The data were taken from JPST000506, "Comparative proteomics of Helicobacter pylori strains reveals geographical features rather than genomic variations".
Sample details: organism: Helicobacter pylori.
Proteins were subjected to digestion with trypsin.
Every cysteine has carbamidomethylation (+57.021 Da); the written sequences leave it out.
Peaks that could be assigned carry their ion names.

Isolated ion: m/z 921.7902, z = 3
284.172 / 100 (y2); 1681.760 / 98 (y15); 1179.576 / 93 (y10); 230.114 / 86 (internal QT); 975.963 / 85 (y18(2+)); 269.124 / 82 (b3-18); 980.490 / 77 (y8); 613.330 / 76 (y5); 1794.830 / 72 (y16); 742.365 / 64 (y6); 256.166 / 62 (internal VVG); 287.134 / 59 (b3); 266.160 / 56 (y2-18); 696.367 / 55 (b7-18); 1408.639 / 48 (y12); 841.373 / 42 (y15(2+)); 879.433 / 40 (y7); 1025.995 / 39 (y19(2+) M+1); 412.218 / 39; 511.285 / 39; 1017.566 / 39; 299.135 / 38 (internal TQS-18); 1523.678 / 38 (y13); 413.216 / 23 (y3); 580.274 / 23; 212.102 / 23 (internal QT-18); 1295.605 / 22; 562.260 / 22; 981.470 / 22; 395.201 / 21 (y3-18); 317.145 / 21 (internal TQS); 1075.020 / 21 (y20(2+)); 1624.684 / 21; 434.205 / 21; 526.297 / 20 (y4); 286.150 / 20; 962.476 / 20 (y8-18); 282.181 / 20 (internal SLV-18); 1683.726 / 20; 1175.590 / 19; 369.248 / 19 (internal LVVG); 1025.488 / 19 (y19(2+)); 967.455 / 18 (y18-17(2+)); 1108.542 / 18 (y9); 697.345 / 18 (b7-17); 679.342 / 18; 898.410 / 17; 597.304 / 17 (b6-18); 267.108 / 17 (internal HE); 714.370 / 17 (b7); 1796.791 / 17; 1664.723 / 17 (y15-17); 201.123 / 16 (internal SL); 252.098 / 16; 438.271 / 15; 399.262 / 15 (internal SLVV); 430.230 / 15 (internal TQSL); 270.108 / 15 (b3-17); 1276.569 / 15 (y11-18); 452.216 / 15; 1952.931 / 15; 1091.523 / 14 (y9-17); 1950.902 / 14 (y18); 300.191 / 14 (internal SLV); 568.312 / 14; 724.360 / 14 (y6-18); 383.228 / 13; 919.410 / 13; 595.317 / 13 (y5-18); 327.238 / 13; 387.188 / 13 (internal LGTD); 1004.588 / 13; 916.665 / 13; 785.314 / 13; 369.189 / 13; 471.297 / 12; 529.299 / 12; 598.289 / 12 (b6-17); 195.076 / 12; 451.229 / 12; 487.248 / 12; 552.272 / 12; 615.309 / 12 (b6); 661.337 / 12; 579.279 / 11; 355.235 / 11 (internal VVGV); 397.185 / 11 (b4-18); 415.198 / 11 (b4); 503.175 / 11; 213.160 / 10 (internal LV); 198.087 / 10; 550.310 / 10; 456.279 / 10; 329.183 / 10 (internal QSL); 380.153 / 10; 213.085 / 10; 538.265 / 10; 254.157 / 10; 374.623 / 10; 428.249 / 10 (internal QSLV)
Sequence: GQTQSLVVGVLGTDNDAQTHESLEHK, very high, 99%
Molecular formula: C115H187N35O44; Calculated monoisotopic mass: 2762.3471 Da; Precursor error: +0.6 ppm; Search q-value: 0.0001; Protein: Polyribonucleotide nucleotidyltransferase (pnp, O25812); Neutral mass: 2762.349 Da; Residues whose order the peaks leave open: G1-T3, S5-L6, G9-V10, G12-T13, N15-D16, H25-K26